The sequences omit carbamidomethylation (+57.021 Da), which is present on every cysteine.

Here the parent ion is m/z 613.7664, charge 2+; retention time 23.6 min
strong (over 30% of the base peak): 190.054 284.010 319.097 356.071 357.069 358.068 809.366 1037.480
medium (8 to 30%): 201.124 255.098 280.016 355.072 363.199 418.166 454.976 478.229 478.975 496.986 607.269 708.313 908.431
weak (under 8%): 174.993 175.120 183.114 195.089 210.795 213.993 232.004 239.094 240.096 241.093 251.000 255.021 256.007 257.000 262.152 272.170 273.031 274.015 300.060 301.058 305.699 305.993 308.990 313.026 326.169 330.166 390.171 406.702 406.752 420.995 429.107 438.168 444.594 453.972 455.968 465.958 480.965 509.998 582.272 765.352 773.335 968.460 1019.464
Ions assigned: 175.120 [y1], 183.114 [internal VT-18], 190.054 [b1], 201.124 [internal VT], 255.098 [b2-64], 262.152 [y2], 319.097 [b2], 330.166 [internal EVT], 363.199 [y3], 390.171 [a3], 418.166 [b3], 478.229 [y4], 607.269 [y5], 708.313 [y6], 809.366 [y7], 908.431 [y8], 1019.464 [y9-18], 1037.480 [y9]
Possible peptides:
1. (ac)-M(ox)EVTTEDTSR - 99%
Calculated mass: 1225.5132 Da
Precursor error: +4.1 ppm
Share of listed intensity explained: 53%
Organism: Homo sapiens
Stretches of unproven order: none

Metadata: Organism: Homo sapiens. Fragmentation | HCD.